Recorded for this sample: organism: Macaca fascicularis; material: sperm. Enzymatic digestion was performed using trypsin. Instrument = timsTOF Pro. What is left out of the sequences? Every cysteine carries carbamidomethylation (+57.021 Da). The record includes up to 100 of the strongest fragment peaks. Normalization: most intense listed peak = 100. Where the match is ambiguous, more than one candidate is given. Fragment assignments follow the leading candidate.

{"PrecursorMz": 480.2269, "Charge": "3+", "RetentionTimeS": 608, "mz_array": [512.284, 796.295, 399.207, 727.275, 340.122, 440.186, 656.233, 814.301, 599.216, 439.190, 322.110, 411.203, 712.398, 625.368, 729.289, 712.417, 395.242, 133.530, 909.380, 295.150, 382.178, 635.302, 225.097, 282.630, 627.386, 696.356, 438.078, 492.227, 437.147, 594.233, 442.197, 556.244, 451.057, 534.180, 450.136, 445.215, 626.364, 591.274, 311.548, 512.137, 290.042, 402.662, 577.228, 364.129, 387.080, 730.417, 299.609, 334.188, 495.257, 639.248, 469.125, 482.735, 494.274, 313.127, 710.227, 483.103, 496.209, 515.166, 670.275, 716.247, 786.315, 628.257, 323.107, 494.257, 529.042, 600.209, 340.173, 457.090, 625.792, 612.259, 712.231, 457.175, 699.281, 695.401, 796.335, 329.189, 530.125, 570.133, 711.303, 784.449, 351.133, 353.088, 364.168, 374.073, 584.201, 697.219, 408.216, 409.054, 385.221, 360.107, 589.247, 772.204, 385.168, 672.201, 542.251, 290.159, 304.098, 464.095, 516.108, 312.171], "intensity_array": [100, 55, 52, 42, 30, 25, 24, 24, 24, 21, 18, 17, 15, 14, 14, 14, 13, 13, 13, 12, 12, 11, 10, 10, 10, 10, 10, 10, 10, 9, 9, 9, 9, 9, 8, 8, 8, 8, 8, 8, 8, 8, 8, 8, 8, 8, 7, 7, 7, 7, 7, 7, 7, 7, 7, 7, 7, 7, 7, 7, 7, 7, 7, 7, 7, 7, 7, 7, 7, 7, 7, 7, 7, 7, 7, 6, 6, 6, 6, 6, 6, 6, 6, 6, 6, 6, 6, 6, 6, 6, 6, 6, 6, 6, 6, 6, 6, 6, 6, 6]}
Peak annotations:
internal SH 225.097
y2-NH3 295.150
y2 312.171
b3-H2O 322.110
b3 340.122
y3-NH3 382.178
y3 399.207
b4 439.190
y9-NH3^2+ 492.227
y4-H2O 494.274
y4-NH3 495.257
y4 512.284
b5 599.216
y5 625.368
b6 656.233
a7 699.281
y6 712.417
b7 727.275
a8 786.315
b8-H2O 796.295
b8 814.301
b9-H2O 909.380
Sequences that fit:
1. DSHVCGASLLSHR 99%
Modifications: only the fixed ones
Molecular formula: C58H95N21O20S
Calculated mass: 1437.6783 Da
Cleavages seen: 9 of 12